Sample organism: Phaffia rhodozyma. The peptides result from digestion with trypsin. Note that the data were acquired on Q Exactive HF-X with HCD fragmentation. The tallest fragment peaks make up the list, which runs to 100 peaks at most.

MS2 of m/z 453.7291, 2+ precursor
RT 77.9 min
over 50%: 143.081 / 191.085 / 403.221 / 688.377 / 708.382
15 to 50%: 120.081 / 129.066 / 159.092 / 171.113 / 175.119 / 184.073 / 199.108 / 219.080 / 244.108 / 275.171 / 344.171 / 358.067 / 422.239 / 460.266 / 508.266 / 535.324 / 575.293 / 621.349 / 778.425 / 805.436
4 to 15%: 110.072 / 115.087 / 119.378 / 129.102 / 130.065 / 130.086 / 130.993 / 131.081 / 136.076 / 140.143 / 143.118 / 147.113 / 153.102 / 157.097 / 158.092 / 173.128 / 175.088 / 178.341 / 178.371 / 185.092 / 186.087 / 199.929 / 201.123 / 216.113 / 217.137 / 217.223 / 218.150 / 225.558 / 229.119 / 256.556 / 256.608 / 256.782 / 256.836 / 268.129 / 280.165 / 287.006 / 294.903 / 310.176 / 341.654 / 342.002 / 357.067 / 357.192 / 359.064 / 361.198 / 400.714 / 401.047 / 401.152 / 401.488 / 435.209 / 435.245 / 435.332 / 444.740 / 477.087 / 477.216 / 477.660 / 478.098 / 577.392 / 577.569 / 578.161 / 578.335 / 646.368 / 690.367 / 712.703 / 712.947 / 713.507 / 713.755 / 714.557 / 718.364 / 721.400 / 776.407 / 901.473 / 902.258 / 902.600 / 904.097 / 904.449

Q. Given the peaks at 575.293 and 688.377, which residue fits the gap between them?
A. Measured gap 113.084 versus residue mass 113.084: a match to leucine or isoleucine (L/I).

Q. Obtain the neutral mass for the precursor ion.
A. Computed: 905.444 Da. Method: (m/z − 1.00728) × 2.

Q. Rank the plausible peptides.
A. SMLDVWR 99%

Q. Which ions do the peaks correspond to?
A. y1 +R = 175.119, y2 +W = 361.198, y3 +V = 460.266, y4 +D = 575.293, y5 +L = 688.377, b2 +SM = 219.080, y1-NH3 = 158.092, y2-NH3 = 344.171, a2 = 191.085, Imm-W = 159.092
Likely interfering peptide: GAGWLFGAK [z=2] - b2 = 129.066, y1 = 147.113, b3 = 186.087, y2 = 218.150, y3 = 275.171, y4 = 422.239, y5 = 535.324, y6 = 721.400, y7 = 778.425